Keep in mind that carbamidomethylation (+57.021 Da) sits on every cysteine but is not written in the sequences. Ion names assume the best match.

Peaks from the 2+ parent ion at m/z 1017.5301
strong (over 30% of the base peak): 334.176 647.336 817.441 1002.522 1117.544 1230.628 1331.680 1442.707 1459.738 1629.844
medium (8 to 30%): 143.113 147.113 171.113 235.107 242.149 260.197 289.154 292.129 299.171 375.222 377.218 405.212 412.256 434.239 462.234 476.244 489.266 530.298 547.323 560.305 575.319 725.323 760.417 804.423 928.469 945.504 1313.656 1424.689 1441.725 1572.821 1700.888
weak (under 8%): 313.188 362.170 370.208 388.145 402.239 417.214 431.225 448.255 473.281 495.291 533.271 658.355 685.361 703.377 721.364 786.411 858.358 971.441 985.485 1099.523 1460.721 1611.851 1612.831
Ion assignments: 147.113 is y1 +K, 260.197 is y2 +L, 375.222 is y3 +D, 489.266 is y4 +N, 560.305 is y5 +A, 647.336 is y6 +S, 760.417 is y7 +I, 817.441 is y8 +G, 945.504 is y9 +Q, 1002.522 is y10 +G, 1117.544 is y11 +D, 1230.628 is y12 +L, 1331.680 is y13 +T, 1459.738 is y14 +Q, 1572.821 is y15 +L, 1629.844 is y16 +G, 1700.888 is y17 +A, 171.113 is b2 +AV, 334.176 is b3 +Y, 405.212 is b4 +A, 462.234 is b5 +G, 575.319 is b6 +L, 703.377 is b7 +Q, 804.423 is b8 +T, 928.469 is y9-17, 985.485 is y10-17, 1441.725 is y14-18, 1442.707 is y14-17, 721.364 is y14-18^2, 1612.831 is y16-17, 685.361 is b7-18, 786.411 is b8-18, 377.218 is a4, 434.239 is a5, 547.323 is a6, 235.107 is YA internal, 242.149 is LQ internal, 292.129 is YAG internal, 299.171 is GLQ internal, 370.208 is AGLQ internal, 388.145 is SAND internal
Possible peptides:
1. AVYAGLQTLDGQGISANDLK	99%
Modified residues: none; Calculated monoisotopic mass: 2033.0429 Da; Mass error: +1.3 ppm; Matched intensity: 85%; Bond coverage: 18 of 19

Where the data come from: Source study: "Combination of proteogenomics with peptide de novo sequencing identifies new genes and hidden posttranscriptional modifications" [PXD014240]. Taxonomy: Sordaria macrospora. Conditions of this sample: strain: R19027 (wild type); genotype: wild type; genome: PRJNA391581; material: mycelium; time: 7 days; medium: BMM liquid medium; method: trypsin digestion, pH 8. The digestion used trypsin.